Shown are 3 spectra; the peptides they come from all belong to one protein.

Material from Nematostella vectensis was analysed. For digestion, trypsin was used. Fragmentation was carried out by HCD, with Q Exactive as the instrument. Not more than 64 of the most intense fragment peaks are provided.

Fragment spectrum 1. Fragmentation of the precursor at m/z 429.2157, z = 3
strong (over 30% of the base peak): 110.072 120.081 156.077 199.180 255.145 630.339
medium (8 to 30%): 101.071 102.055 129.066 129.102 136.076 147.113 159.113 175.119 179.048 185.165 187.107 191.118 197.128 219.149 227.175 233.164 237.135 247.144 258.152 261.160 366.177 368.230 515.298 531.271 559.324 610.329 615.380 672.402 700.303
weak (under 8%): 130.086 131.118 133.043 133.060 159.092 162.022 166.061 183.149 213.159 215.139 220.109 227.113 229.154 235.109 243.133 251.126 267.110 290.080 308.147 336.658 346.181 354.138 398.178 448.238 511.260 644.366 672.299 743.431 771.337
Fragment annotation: internal GA-CO = 101.071, imm E = 102.055, imm H = 110.072, imm F = 120.081, internal GA = 129.066, imm Y = 136.076, y1 = 156.077, internal LV-CO = 185.165, internal LV = 213.159, internal FL-CO = 233.164, b2 = 237.135, y2 = 255.145, y4(2+) = 258.152, internal FL = 261.160, internal HE = 267.110, b3 = 366.177, y3 = 368.230, y4 = 515.298, b7 = 700.303, b8 = 771.337
Possible identities:
#1 VHEYGGGAFLVH (confident)

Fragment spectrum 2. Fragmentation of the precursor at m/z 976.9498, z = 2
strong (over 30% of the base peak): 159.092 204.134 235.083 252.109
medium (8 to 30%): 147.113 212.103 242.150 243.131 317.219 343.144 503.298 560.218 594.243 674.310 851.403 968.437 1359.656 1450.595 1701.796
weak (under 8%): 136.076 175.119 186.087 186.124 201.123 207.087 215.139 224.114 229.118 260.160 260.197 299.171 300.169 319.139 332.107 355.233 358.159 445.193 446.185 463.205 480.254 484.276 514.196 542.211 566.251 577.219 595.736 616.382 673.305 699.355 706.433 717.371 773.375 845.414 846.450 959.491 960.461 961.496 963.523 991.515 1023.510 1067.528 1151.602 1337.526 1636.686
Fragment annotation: y1 = 147.113, imm W = 159.092, y2-H2O = 186.124, y2 = 204.134, internal PN = 212.103, a2 = 224.114, b2-NH3 = 235.083, b2 = 252.109, internal LW = 300.169, y3 = 317.219, internal DDT = 332.107, internal PNM = 343.144, b4-H2O = 445.193, b4 = 463.205, y4 = 503.298, internal PWDD = 514.196, a5 = 566.251, b5-NH3 = 577.219, b5 = 594.243, b10-H2O(2+) = 595.736, y5 = 616.382, y14(2+) = 851.403, y8 = 961.496, parent-NH3(2+) = 968.437, b11 = 1337.526, y11 = 1359.656, b12 = 1450.595, b13 = 1636.686, y14 = 1701.796
Possible identities:
#1 NHPNMPWDDTELWIGK (confident)

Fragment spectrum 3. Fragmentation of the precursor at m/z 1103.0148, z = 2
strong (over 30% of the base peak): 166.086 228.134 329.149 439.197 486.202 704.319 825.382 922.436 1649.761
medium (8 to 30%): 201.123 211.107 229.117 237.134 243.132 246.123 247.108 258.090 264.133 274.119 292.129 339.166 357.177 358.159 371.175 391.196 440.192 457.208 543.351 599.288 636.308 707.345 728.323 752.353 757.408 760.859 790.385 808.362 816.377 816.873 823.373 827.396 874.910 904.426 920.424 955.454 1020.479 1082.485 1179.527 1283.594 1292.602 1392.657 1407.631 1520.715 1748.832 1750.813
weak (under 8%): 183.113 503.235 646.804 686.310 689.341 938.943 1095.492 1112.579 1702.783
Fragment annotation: y1 = 166.086, internal LD-CO = 201.123, internal VQ = 228.134, internal LD = 229.117, b2 = 237.134, internal LE = 243.132, internal PC[Carbamidomethyl] = 258.090, internal QY-CO = 264.133, internal QY = 292.129, y2 = 329.149, internal EVQ-H2O = 339.166, internal EVQ = 357.177, internal DLE = 358.159, internal PC[Carbamidomethyl]L = 371.175, internal VQY = 391.196, y3-H2O = 439.197, y3 = 457.208, internal PC[Carbamidomethyl]LD = 486.202, internal PC[Carbamidomethyl]LDL = 599.288, b7 = 636.308, b13(2+) = 646.804, b8-H2O = 689.341, b14(2+) = 704.319, b8 = 707.345, internal PC[Carbamidomethyl]LDLE = 728.323, b15-NH3(2+) = 752.353, b15(2+) = 760.859, b9-H2O = 790.385, b16-H2O(2+) = 816.377, b16-NH3(2+) = 816.873, b16(2+) = 825.382, b17(2+) = 874.910, b10-H2O = 904.426, b10 = 922.436, b18(2+) = 938.943, b19(2+) = 1020.479, b12 = 1179.527, y10 = 1283.594, b13 = 1292.602, b14 = 1407.631, b15 = 1520.715, b16 = 1649.761, b17 = 1748.832
Possible identities:
#1 VHGGPTSATNPC[Carbamidomethyl]LDLEVQYF (confident)

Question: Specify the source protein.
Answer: Peptidase S9 prolyl oligopeptidase catalytic domain-containing protein (NEMVEDRAFT_v1g163628, A7RWV1).

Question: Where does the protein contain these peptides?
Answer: VHEYGGGAFLVH (82-93), NHPNMPWDDTELWIGK (200-215), VHGGPTSATNPCLDLEVQYF (423-442).

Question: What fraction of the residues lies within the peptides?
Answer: That is 48 of 656 residues, so 7%.